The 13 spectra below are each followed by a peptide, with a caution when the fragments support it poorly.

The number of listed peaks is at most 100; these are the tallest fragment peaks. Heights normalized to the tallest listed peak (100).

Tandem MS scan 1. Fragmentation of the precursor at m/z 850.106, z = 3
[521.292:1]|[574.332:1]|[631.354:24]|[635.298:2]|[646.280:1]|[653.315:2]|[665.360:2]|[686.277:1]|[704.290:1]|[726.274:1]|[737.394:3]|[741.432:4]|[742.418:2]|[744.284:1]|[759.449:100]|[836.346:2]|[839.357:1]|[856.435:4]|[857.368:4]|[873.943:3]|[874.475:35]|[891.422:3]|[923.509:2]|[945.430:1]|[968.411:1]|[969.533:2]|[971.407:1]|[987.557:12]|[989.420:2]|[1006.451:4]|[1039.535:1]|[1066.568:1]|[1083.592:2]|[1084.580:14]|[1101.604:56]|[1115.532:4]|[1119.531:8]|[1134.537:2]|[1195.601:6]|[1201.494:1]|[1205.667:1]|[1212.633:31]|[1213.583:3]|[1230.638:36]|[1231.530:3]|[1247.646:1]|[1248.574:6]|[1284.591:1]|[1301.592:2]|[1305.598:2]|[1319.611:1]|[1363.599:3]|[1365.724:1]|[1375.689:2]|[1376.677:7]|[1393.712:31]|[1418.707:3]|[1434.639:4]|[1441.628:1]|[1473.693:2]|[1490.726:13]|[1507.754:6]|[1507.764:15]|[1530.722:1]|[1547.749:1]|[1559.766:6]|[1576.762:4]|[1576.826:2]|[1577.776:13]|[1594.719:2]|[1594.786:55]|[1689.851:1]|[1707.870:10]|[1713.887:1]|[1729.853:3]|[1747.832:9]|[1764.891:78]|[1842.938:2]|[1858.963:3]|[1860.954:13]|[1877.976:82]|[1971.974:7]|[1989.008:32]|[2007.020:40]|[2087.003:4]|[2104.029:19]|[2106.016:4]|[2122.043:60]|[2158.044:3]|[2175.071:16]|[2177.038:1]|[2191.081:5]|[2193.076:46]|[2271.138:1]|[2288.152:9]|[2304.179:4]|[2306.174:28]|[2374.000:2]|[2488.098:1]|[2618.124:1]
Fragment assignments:
y5	574.332
y6 +G	631.354
y7 +K	759.449
y8 +D	874.475
y9 +I	987.557
y10 +N	1101.604
y11 +E	1230.638
y12 +Y	1393.712
y13 +N	1507.754
y14 +S	1594.786
y15 +L	1707.870
y16 +G	1764.891
y17 +I	1877.976
y18 +E	2007.020
y19 +N[Deamidated]	2122.043
y20 +A	2193.076
y21 +I	2306.174
y7-H2O	741.432
y7-NH3	742.418
y10-H2O	1083.592
y10-NH3	1084.580
y11-H2O	1212.633
y12-H2O	1375.689
y12-NH3	1376.677
y13-NH3	1490.726
y14-H2O	1576.762
y15-H2O	1689.851
y16-H2O²⁺	873.943
y17-NH3	1860.954
y18-H2O	1989.008
y19-H2O	2104.029
y20-H2O	2175.071
y21-H2O	2288.152
b6-H2O	653.315
Suggested sequence: LEIAN[Deamidated]EIGLSNYENIDKGNLTAR [moderate]; else LEIANEIGLSNYENIDKGNLTAR selected as M+1 [very low]
The extra dalton could be deamidation or an isotope peak.

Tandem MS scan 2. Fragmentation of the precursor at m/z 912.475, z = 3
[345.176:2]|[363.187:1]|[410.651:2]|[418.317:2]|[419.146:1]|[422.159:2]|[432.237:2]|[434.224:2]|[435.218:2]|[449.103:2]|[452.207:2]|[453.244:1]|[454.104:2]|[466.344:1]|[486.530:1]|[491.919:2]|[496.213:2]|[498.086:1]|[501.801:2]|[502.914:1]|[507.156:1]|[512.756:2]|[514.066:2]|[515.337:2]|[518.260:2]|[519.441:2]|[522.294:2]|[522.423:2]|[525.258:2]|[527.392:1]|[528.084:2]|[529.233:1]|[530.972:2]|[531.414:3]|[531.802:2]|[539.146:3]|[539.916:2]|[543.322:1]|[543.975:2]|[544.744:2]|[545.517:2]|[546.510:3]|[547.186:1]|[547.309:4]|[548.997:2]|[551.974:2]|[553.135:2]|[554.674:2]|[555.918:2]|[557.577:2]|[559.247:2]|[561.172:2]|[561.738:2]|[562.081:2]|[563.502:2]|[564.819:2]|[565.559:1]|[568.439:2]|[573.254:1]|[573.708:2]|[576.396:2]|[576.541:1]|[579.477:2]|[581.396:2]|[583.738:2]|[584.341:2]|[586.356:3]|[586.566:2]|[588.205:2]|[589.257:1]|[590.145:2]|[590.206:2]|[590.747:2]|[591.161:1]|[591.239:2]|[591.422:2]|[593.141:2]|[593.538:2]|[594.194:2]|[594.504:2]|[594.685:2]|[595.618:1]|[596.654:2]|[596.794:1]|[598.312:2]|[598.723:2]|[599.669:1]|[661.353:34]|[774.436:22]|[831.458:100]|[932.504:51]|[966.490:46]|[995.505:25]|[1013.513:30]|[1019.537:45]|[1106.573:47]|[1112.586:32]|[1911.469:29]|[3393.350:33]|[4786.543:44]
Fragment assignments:
y3 +ESK	363.187
y4 +A	434.224
y5 +L	547.309
y6 +N	661.353
y7 +I	774.436
y8 +G	831.458
y9 +T	932.504
y10 +S	1019.537
y11 +S	1106.573
b10	1013.513
b11 +V	1112.586
y3-H2O	345.176
b10-H2O	995.505
internal-QLFE	518.260
Suggested sequence: VLEVN[Deamidated]GDTALVQLFESSTGINLAESK [high]
Mods: deamidation on N5 | Monoisotopic mass: 2734.3913 Da | Order not fixed by the main ion series: V1-L10, Q12-E15, E24-K26

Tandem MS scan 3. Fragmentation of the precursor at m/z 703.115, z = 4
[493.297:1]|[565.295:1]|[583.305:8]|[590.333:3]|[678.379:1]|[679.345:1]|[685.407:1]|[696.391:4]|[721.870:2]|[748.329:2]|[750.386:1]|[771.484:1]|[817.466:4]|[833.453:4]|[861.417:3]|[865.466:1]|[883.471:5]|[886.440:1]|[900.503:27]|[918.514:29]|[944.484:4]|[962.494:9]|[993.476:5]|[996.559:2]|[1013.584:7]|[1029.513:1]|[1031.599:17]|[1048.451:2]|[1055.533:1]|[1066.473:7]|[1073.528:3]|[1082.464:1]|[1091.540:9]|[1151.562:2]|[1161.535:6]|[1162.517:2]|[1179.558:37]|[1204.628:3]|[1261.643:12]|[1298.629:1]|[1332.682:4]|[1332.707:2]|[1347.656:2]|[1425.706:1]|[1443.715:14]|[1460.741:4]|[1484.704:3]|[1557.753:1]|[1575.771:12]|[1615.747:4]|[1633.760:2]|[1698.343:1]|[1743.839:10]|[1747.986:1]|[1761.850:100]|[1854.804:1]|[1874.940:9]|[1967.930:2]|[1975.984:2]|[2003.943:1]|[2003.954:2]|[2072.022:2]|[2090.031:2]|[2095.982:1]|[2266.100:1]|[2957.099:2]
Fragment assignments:
y5	583.305
y6 +L	696.391
y7 +H	833.453
y8 +E	962.494
y9 +E	1091.540
y10 +L	1204.628
y11 +G	1261.643
y12 +A	1332.682
y13 +Q	1460.741
y14 +D	1575.771
b6	590.333
b8 +LN	817.466
b9 +T	918.514
b10 +I	1031.599
b18	1975.984
y8-H2O	944.484
y9-H2O	1073.528
y13-NH3	1443.715
y13-H2O²⁺	721.870
y14-H2O	1557.753
b7-H2O	685.407
b9-H2O	900.503
b10-H2O	1013.584
Suggested sequence: KGGTFVLNTIW[Oxidation]DQAGLEEHLPAHMK selected as M+1 [high]
Mods: oxidation on W11 | Monoisotopic mass: 2807.4065 Da | Order not fixed by the main ion series: K1-V6, L7-N8, P21-K25

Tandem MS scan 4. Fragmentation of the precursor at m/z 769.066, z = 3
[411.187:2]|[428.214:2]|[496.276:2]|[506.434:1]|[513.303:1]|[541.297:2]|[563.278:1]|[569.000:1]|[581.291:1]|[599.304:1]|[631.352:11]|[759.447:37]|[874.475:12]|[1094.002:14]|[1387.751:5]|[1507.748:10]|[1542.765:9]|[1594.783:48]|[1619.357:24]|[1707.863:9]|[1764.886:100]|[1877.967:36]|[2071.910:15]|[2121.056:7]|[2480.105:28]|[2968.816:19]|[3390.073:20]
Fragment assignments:
y6	631.352
y7 +K	759.447
y8 +D	874.475
y13	1507.748
y14 +S	1594.783
y15 +L	1707.863
y16 +G	1764.886
y17 +I	1877.967
y19 +NE	2121.056
b4	428.214
b5 +I	541.297
b4-NH3	411.187
b6-NH3	581.291
a5	513.303
Suggested sequence: IANEIGLSNYENIDKGNLTAR [high]
Mods: none | Monoisotopic mass: 2304.1710 Da | Order not fixed by the main ion series: I1-A2, N3-E4, N9-I13, G16-R21

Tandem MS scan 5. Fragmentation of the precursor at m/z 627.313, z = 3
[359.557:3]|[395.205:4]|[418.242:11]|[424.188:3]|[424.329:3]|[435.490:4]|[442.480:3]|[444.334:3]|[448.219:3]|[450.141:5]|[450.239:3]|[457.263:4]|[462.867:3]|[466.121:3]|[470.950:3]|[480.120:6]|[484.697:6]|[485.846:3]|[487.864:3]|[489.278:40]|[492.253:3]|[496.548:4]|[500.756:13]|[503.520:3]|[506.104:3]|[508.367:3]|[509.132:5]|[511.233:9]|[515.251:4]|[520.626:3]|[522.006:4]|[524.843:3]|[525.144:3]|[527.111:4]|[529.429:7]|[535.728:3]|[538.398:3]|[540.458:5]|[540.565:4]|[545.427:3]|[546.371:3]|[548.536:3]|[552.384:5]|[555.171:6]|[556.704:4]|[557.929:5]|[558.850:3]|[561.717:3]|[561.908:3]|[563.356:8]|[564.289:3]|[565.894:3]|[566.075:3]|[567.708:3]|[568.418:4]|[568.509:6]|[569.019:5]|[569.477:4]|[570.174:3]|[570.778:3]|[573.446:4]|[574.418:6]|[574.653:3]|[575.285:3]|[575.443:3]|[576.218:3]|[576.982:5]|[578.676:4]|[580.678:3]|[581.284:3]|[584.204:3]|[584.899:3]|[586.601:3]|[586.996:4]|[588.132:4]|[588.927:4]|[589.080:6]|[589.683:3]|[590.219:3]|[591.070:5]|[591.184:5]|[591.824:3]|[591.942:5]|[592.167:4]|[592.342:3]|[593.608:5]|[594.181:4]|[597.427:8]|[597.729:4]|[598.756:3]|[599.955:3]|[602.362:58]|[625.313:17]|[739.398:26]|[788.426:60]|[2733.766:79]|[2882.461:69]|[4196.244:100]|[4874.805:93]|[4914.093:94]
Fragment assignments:
y4	418.242
y5 +A	489.278
y6 +L	602.362
y8 +GE	788.426
y10²⁺ +PN[Deamidated]	500.756
b3 +YIM[Oxidation]	424.188
Suggested sequence: YIM[Oxidation]TQLGGPN[Deamidated]GELAAATR [very low]

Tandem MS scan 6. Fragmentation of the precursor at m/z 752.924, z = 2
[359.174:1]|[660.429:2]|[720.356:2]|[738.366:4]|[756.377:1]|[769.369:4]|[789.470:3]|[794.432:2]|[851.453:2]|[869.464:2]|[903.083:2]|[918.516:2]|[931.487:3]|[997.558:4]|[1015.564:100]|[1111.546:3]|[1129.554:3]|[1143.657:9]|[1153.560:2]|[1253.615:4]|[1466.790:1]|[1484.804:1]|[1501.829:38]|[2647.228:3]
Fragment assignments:
y6	660.429
y7 +E	789.470
y8 +E	918.516
y9 +P	1015.564
y10 +K	1143.657
b3 +MNL	359.174
b10	1129.554
y9-H2O	997.558
b10-H2O	1111.546
parent	1501.829
Suggested sequence: MNLKPEEISSIIK selected as M+3 [very high]
Mods: none | Monoisotopic mass: 1500.8222 Da | Order not fixed by the main ion series: M1-L3, I8-S10, I11-K13

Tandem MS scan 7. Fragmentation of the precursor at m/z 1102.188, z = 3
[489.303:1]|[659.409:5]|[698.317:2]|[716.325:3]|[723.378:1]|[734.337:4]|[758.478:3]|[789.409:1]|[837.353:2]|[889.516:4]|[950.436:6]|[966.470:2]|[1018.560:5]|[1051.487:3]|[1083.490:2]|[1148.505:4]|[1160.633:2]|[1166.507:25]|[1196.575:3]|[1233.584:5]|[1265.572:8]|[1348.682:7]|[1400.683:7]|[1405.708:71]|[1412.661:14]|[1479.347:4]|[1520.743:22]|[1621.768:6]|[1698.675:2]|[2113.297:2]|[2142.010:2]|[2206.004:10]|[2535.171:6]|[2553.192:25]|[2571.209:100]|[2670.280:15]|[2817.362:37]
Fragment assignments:
y4	489.303
y6 +AV	659.409
y7 +V	758.478
y8 +M	889.516
y9 +E	1018.560
y12 +SNE	1348.682
y13 +G	1405.708
y14 +N[Deamidated]	1520.743
y15 +T	1621.768
y23	2571.209
y24 +V	2670.280
y25 +F	2817.362
y23-H2O	2553.192
b7-NH3	716.325
Suggested sequence: NGDTVFVPTGEWHEITN[Deamidated]GSNEEMVAVQITK selected as M+1 [high]
Mods: deamidation on N17 | Monoisotopic mass: 3302.5401 Da | Order not fixed by the main ion series: N1-V5, P8-I15, S19-E21, A25-V26, Q27-K30

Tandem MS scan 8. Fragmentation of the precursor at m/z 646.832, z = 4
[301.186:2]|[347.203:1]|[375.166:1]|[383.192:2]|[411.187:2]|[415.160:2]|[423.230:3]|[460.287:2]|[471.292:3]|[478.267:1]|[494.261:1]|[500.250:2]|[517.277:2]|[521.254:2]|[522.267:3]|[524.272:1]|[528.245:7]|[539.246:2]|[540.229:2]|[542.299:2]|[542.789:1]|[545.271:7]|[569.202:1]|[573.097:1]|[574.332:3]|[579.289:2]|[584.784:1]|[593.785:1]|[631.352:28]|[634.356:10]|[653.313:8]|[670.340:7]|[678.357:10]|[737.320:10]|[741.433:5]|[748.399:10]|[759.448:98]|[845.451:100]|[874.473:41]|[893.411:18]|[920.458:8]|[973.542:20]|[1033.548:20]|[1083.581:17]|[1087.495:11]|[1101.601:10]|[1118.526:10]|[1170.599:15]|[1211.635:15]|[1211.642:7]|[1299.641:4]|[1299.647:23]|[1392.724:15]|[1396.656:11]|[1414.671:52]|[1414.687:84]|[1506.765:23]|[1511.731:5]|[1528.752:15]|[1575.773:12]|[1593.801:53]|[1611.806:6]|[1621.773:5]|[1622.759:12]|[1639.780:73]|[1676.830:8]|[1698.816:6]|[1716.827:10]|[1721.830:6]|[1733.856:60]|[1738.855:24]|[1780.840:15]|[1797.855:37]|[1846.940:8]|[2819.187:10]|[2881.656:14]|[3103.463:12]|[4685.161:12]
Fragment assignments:
y3 +PGK	301.186
y5 +GL	471.292
y6 +Y	634.356
y7 +N	748.399
y8 +P	845.451
y8²⁺	423.230
b5	522.267
b6 +G	579.289
b7 +V	678.357
b10 +GAN	920.458
b11 +L	1033.548
b11²⁺	517.277
b12 +H	1170.599
b13 +E	1299.641
b14 +D	1414.671
b15 +P	1511.731
b16 +Q	1639.780
b17 +V	1738.855
b14-H2O	1396.656
b16-H2O	1621.773
b16-NH3	1622.759
b17-NH3	1721.830
internal-PNY	375.166
internal-PNYGL	545.271
Suggested sequence: DLVGHGVGANLHEDPQVPNYGLPGK selected as M+1 [very high]
Mods: none | Monoisotopic mass: 2582.2877 Da | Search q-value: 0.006 | Order not fixed by the main ion series: D1-H5, G8-N10, G21-L22, P23-K25

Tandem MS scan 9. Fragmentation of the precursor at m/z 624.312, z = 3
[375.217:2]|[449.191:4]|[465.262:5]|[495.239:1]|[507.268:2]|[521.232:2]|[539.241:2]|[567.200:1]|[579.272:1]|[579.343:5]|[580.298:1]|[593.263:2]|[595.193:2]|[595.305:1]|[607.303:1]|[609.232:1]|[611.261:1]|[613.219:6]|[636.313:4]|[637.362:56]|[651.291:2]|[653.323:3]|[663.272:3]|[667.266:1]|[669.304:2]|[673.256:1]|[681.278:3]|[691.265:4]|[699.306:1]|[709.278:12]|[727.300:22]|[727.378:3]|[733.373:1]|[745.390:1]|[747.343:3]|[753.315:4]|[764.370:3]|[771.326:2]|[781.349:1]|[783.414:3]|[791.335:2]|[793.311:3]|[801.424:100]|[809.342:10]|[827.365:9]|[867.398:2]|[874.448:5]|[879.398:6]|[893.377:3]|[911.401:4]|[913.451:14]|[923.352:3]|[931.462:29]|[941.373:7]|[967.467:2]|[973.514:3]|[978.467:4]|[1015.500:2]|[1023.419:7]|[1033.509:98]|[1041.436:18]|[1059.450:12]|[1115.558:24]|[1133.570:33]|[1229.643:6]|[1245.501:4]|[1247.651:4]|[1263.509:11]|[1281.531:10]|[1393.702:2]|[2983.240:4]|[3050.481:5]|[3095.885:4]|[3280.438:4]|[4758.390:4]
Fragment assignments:
y4	507.268
y5 +E	636.313
y6 +Q	764.370
y7 +D	879.398
y8 +V	978.467
b8	745.390
y6-NH3	747.343
b8-H2O	727.378
b9-H2O	874.448
b10-H2O	973.514
Suggested sequence: LAGEGGLFFVDQEFANR selected as M+1 [high]
Mods: none | Monoisotopic mass: 1868.9057 Da | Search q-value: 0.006 | Order not fixed by the main ion series: L1-F8, F14-R17

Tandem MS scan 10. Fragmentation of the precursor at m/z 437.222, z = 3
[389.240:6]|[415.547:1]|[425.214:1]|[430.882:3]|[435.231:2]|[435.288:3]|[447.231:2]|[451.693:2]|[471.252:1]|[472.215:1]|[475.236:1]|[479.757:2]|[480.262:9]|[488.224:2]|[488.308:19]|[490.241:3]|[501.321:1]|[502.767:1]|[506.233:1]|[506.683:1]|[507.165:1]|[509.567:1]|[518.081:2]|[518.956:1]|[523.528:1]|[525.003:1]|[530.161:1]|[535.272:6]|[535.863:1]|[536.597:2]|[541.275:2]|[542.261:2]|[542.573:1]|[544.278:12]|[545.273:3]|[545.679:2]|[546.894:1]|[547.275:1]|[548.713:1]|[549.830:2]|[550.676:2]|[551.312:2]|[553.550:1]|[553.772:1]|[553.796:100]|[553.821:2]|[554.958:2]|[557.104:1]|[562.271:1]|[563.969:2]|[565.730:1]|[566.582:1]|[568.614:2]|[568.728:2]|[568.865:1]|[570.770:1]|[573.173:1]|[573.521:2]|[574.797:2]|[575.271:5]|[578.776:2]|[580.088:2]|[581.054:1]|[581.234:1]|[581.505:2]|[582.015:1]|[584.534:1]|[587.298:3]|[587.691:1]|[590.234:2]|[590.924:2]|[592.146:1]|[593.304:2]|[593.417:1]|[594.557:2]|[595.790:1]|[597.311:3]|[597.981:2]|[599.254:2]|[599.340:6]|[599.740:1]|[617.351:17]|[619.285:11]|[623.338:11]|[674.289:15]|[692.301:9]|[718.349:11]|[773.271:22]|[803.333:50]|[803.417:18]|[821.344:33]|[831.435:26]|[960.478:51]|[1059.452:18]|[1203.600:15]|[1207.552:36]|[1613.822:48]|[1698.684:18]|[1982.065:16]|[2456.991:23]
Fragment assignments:
y3 +LEK	389.240
y4 +V	488.308
y5 +E	617.351
y7 +GE	803.417
y8²⁺ +R	480.262
y9²⁺ +F	553.796
y10²⁺ +S	597.311
b4	506.233
b6 +GE	692.301
b7 +E	821.344
y5-H2O	599.340
y8-H2O²⁺	471.252
b4-H2O	488.224
b6-H2O	674.289
b7-H2O	803.333
parent-H2O³⁺	430.882
internal-RGEE	472.215
internal-FRGE	490.241
Suggested sequence: DSFRGEEVLEK selected as M+1 [very high]
Mods: none | Monoisotopic mass: 1307.6357 Da | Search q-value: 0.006 | Order not fixed by the main ion series: G5-E6, L9-K11

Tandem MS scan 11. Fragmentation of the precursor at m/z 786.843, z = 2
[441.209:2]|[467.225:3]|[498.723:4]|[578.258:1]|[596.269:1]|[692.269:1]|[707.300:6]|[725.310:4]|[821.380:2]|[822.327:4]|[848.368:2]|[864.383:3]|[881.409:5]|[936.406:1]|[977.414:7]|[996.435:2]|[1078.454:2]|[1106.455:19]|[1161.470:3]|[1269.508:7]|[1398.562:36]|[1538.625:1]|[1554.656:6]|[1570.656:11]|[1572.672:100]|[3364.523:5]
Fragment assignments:
y3 +YER	467.225
y4 +E	596.269
y5 +E	725.310
y6 +R	881.409
y6²⁺	441.209
y7 +D	996.435
y7²⁺	498.723
b5	692.269
b6 +R	848.368
b7 +E	977.414
b8 +E	1106.455
b9 +Y	1269.508
b10 +E	1398.562
y4-H2O	578.258
y5-H2O	707.300
y6-NH3	864.383
a8	1078.454
parent	1572.672
Suggested sequence: WFQN[Deamidated]DREEYER [high]
Mods: deamidation on N4 | Monoisotopic mass: 1571.6641 Da | Order not fixed by the main ion series: W1-N4

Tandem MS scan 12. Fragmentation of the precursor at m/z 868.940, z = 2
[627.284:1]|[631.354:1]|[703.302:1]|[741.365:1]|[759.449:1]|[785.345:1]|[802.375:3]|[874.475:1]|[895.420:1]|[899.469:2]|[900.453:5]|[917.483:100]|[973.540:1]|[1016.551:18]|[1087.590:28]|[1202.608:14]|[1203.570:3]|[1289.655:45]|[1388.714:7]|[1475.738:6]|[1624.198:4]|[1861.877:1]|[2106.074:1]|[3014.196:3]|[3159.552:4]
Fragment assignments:
y8	917.483
y9 +V	1016.551
y10 +A	1087.590
y11 +N[Deamidated]	1202.608
y12 +S	1289.655
y13 +V	1388.714
y14 +S	1475.738
y8-H2O	899.469
y8-NH3	900.453
b7-H2O	703.302
b8-H2O	802.375
Suggested sequence: NFSVSN[Deamidated]AVPFAIEANR [high]
Mods: deamidation on N6 | Monoisotopic mass: 1735.8529 Da | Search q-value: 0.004 | Order not fixed by the main ion series: N1-F2, P9-R16

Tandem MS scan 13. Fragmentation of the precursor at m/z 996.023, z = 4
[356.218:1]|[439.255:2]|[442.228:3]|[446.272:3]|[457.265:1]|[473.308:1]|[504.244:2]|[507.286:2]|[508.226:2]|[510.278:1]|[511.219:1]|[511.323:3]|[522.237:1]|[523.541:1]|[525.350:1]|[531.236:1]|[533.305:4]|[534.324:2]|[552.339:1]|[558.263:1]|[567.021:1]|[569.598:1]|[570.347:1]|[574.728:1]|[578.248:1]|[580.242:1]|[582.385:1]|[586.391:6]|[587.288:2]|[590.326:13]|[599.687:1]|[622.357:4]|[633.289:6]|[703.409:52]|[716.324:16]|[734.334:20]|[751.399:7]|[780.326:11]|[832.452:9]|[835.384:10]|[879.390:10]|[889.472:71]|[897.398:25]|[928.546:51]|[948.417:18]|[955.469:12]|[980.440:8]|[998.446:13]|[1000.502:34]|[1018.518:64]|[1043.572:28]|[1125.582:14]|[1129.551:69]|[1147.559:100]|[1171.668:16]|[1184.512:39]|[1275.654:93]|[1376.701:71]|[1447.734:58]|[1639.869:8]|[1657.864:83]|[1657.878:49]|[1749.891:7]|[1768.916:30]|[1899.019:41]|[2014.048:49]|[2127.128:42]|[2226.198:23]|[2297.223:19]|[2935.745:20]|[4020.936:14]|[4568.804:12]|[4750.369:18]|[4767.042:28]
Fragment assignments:
y4	446.272
y5 +S	533.305
y6 +G	590.326
y7 +L	703.409
y8 +E	832.452
y9 +G	889.472
y10 +E	1018.518
y11 +E	1147.559
y12 +K	1275.654
y13 +T	1376.701
y14 +A	1447.734
y16 +PI	1657.878
y18 +IQ	1899.019
y19 +D	2014.048
y20 +L	2127.128
y21 +V	2226.198
y22 +A	2297.223
b3 +LEI	356.218
b5 +IT	570.347
y10-H2O	1000.502
y11-H2O	1129.551
y16-H2O	1639.869
y17-NH3	1768.916
b5-H2O	552.339
internal-TPDK	442.228
internal-EIIT	457.265
internal-PDKY	504.244
internal-PIATK	511.323
internal-PDKYE	633.289
internal-PDKYET	734.334
Suggested sequence: LEIITPDKYETYSEAVLDIQPIATKEEGELGSGITR selected as M+2 [high]
Mods: none | Monoisotopic mass: 3978.0361 Da | Order not fixed by the main ion series: L1-I3, I4-T5, P6-E14, I19-Q20, P21-I22, G33-R36

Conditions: Source organism: Clostridioides difficile 630. The study compares the proteomes of Peptoclostridium difficile vegetative cells and spores. 15N-labelled vegetative cells are mixed with unlabelled spores for relative quantification of proteins shared or specific to each cell form. Bead-beating lysis, reduction/alkylation, Lys-C/trypsin digestion, C18 desalting, ZIC-HILIC fractionation into 10 fractions; nanoLC C18 (120 min gradient) on Apex Ultra 7 T FT-ICR, data-dependent MS/MS; 15N metabolic labelling of vegetative cells. Proteolysis: trypsin.